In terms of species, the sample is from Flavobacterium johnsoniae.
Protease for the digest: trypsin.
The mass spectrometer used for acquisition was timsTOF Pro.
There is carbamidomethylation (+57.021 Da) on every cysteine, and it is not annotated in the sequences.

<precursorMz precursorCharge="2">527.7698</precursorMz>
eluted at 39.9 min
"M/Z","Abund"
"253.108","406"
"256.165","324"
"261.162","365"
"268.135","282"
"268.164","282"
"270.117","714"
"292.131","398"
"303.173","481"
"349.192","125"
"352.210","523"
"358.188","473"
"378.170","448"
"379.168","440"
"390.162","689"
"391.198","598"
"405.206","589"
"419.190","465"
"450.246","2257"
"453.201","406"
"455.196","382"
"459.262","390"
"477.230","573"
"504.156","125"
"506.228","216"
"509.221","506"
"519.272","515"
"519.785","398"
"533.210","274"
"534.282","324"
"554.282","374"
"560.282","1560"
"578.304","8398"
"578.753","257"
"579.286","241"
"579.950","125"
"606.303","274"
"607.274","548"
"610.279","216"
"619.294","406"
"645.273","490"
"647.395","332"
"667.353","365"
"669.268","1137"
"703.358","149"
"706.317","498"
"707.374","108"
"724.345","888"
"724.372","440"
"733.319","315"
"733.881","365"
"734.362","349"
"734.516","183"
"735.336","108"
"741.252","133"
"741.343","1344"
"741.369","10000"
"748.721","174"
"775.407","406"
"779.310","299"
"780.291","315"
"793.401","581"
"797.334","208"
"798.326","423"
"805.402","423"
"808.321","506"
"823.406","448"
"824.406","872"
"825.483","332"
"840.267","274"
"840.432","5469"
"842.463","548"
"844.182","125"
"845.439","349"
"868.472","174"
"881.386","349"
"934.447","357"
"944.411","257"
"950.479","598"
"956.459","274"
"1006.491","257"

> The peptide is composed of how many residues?
The peptide has 8 residues.

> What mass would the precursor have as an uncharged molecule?
Taking the proton mass 1.00728 off the m/z and then multiplying by 2 gives 1053.525 Da.

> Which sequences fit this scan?
DVVYQFQR (almost certain, 99%)

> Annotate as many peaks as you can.
y2 = 303.173 | y3 = 450.246 | y4 = 578.304 | y5 = 741.369 | y6 = 840.432 | b4 = 477.230 | y5-NH3 = 724.345 | y6-NH3 = 823.406 | b6-H2O = 734.362 | b6-NH3 = 735.336 | internal VYQ = 391.198

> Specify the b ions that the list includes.
b4.

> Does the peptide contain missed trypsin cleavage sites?
There are none.

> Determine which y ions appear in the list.
y2, y3, y4, y5 and y6.